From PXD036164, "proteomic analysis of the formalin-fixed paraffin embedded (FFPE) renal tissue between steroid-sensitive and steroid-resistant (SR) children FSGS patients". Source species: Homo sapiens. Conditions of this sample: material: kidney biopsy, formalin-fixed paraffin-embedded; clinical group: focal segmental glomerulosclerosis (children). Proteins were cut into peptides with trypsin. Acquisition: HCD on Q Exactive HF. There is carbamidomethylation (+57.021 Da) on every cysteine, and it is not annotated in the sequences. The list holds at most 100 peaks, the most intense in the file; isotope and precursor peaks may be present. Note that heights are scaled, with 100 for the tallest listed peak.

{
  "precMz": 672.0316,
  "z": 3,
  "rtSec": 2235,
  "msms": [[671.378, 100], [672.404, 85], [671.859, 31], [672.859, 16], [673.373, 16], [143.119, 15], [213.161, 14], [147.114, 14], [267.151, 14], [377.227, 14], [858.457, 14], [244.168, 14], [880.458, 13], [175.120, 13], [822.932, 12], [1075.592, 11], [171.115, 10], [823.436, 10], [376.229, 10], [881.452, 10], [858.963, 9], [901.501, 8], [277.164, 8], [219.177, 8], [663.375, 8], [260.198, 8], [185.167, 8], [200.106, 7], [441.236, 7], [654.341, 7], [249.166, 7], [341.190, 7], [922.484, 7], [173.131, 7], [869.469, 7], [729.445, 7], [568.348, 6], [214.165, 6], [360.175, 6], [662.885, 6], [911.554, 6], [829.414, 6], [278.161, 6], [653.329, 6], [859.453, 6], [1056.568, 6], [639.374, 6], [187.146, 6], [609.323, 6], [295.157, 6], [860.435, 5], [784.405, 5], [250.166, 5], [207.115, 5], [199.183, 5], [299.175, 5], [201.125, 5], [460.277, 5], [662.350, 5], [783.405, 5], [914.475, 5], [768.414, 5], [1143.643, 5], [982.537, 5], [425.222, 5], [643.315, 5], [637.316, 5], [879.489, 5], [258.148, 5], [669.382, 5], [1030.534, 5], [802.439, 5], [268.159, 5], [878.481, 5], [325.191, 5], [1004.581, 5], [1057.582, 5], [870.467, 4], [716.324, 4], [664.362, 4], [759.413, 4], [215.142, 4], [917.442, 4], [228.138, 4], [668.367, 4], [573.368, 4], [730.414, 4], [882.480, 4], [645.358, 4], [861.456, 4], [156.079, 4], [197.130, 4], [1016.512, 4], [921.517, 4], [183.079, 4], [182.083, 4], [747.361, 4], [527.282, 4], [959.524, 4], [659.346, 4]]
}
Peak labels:
m/z 143.119: a2
m/z 147.114: y1
m/z 171.115: b2
m/z 260.198: y2
m/z 299.175: b3
m/z 460.277: y4
m/z 573.368: y5
m/z 643.315: b13 2+
m/z 664.362: y12-NH3 2+
m/z 729.445: y7
m/z 822.932: y16 2+
m/z 823.436: y16 2+ M+1
m/z 858.457: y17 2+
m/z 858.963: y17 2+ M+1
m/z 922.484: y18 2+
m/z 1004.581: y9
Best candidate: VAQAGGADPDKFQGVIAELK [fairly confident]
PTMs: none; Monoisotopic mass: 2013.0531 Da; Error: +9.9 ppm; Matched intensity: 15%; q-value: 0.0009; Precursor neutral mass: 2013.073 Da; Specificity: one end was not made by the enzyme; Order not fixed by the main ion series: V1-A2, G5-K11, F12-Q13, G14-V15, A17-E18